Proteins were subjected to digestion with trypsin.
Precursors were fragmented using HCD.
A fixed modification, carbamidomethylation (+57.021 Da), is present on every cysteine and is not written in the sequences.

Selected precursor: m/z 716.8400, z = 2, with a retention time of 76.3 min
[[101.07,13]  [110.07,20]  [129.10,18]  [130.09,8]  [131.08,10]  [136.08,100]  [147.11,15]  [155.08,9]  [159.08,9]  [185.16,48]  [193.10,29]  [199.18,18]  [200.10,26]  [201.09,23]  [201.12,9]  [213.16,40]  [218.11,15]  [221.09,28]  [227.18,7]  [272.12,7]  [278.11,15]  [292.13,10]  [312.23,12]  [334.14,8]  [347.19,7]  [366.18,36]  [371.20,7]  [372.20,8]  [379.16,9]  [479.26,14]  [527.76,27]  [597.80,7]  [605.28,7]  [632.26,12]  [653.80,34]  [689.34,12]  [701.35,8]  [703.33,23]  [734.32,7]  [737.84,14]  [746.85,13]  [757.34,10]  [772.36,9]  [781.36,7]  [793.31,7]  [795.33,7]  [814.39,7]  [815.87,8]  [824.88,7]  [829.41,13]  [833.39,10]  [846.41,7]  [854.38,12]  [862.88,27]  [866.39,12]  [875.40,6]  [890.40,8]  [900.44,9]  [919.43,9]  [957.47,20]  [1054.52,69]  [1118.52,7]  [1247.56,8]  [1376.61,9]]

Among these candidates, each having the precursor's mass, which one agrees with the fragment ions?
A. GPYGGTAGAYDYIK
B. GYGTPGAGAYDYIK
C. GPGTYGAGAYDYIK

It's B: GYGTPGAGAYDYIK. For the b and y ions, the match counts are 5 for A, 10 for B and 6 for C.

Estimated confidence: 99%
Peak assignments: {"129.10": "y_1-H2O", "130.09": "y_1-NH3", "136.08": "immonium Y", "147.11": "y_1", "193.10": "a_2", "200.10": "internal-AGA", "221.09": "b_2", "278.11": "b_3", "292.13": "internal-GAY", "379.16": "b_4", "527.76": "y_10 2+", "597.80": "y_12-H2O 2+", "701.35": "y_5", "829.41": "y_7", "900.44": "y_8", "957.47": "y_9", "1054.52": "y_10"}